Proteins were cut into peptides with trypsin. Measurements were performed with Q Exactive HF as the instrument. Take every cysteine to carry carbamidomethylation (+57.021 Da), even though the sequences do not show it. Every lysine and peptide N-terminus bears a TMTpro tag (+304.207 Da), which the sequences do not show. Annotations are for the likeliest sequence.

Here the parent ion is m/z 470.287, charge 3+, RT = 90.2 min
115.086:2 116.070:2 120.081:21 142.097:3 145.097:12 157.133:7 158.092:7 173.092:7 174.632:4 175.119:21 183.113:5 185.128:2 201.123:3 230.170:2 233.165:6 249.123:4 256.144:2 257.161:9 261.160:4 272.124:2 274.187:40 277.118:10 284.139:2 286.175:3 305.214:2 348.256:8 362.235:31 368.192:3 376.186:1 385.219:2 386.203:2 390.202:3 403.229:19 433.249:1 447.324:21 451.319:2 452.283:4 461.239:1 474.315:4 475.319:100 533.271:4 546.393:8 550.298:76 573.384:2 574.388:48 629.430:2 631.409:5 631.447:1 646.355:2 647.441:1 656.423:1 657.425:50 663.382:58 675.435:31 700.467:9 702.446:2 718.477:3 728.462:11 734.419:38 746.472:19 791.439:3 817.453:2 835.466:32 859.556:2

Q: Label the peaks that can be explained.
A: y1 = 175.119 | y2 = 274.187 | y3 = 403.229 | y4 = 550.298 | y5 = 663.382 | y6 = 734.419 | y7 = 835.466 | b1 = 362.235 | b2 = 475.319 | b3 = 574.388 | b4 = 675.435 | b5 = 746.472 | b6 = 859.556 | y1-NH3 = 158.092 | y2-NH3 = 257.161 | y3-H2O = 385.219 | y3-NH3 = 386.203 | y4-NH3 = 533.271 | y5-NH3 = 646.355 | y7-H2O = 817.453 | b4-H2O = 657.425 | b5-H2O = 728.462 | a2 = 447.324 | a3 = 546.393 | a4 = 647.441 | a5 = 718.477 | internal TA-CO = 145.097 | internal AL-CO = 157.133 | internal TA = 173.092 | internal VT-H2O = 183.113 | internal AL = 185.128 | internal VT = 201.123 | internal LF-CO = 233.165 | internal FE-CO = 249.123 | internal LF = 261.160 | internal FE = 277.118 | internal TAL = 286.175 | internal FEV = 376.186 | internal LFE = 390.202 | internal ALFE = 461.239 | imm F = 120.081 | whole tag = 305.214

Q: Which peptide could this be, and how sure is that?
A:
1) GLVTALFEVR	99%